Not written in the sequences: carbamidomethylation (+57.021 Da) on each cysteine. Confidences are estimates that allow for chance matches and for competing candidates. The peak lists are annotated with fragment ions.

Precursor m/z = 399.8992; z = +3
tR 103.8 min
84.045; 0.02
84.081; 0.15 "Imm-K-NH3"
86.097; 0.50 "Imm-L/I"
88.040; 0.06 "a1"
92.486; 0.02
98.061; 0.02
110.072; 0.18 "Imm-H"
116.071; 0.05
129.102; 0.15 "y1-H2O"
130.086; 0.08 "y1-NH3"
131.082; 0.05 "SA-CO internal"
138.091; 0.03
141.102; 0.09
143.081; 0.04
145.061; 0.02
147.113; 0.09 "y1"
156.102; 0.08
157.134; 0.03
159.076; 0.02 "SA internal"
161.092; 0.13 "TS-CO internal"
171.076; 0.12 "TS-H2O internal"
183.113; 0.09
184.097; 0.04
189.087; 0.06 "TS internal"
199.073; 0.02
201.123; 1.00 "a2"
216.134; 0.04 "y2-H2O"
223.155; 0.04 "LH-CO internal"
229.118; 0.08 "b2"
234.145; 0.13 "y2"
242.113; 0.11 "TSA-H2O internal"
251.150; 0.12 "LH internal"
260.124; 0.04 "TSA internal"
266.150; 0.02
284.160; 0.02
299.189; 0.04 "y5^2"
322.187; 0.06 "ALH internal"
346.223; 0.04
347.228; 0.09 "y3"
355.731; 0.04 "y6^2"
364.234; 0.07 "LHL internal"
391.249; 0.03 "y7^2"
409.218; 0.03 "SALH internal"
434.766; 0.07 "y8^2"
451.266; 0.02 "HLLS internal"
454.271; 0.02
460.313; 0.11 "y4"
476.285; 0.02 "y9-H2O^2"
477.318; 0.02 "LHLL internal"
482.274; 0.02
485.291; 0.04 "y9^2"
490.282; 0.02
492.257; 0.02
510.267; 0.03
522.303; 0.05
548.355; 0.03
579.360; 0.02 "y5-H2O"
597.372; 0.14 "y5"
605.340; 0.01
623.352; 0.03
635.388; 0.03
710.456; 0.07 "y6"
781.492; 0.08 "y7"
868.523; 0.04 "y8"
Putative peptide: DLTSALHLLSK [99%]
Chemical formula: C53H92N14O17 | Calculated monoisotopic mass: 1196.6765 Da | Mass error: -0.6 ppm | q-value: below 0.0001 | Protein: Spectrin beta chain (sptbn2, A0A8C4DBY1) | Residues the ladder does not order: D1-L2

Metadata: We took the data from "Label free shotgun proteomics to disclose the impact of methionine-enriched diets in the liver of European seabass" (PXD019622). Sample: Dicentrarchus labrax. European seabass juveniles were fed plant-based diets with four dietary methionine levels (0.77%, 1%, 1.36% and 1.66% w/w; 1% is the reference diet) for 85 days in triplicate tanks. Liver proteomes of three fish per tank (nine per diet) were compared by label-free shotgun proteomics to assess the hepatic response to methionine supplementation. Recorded for this sample: material: liver; time: 85 days of feeding. Protease used: trypsin. These spectra were measured on Q Exactive.